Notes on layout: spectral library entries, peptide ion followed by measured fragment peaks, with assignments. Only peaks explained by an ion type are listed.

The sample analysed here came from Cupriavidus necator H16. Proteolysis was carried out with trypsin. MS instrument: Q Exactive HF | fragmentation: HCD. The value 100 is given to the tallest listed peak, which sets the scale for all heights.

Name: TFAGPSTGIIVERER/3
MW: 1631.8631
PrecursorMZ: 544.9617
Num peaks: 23
120.081 13 imm. F
175.119 6 y1+
221.129 70 a2+
249.124 20 b2+
320.161 3 b3+
460.263 2 y3+
486.286 2 y8++
536.810 2 y9++
580.326 4 y10++
620.342 2 y11-NH3++
628.852 20 y11++
648.357 2 y12-H2O++
648.854 2 y12-NH3++
657.362 42 y12++
671.347 2 y5-NH3+
683.877 2 y13-H2O++
684.373 2 y13-NH3++
688.372 1 y5+
692.881 100 y13++
766.415 4 y14++
784.433 2 y6-NH3+
801.456 2 y6+
954.536 2 y8-NH3+
Probability: 0.99

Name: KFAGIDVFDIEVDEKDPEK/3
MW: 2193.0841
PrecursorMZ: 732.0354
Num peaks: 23
171.113 13 GI internal
187.108 11 y3++
227.102 14 PE internal
263.103 10 FD internal
357.177 12 AGID internal
373.208 100 y3+
488.198 12 DEKD internal
488.235 12 y4+
517.314 17 b5+
616.331 11 y5+
632.341 21 b6+
745.373 16 y6+
860.398 46 y7+
878.476 11 b8+
911.450 23 b16++
959.469 45 y8+
993.504 76 b9+
1088.509 43 y9+
1106.591 15 b10+
1201.599 12 y10+
1235.630 18 b11+
1316.624 19 y11+
1463.696 13 y12+
Probability: 0.99

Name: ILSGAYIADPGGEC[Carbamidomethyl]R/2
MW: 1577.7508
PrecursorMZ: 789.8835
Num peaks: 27
136.076 7 imm. Y
175.119 2 y1+
199.181 20 a2+
216.098 6 SGA internal
227.175 12 b2+
249.160 2 YI-CO internal
258.145 2 LSG internal
277.155 2 YI internal
292.129 3 GAY internal
314.207 3 b3+
329.182 12 LSGA internal
335.150 5 y2+
379.161 9 SGAY internal
405.214 2 GAYI internal
414.271 4 a5+
442.266 5 b5+
577.335 5 a6+
587.319 4 b6-H2O+
605.330 9 b6+
658.262 2 y6-NH3+
675.288 100 y6+
861.352 26 y8+
974.436 18 y9+
1137.500 17 y10+
1208.536 3 y11+
1265.559 6 y12+
1352.591 16 y13+
Probability: 0.99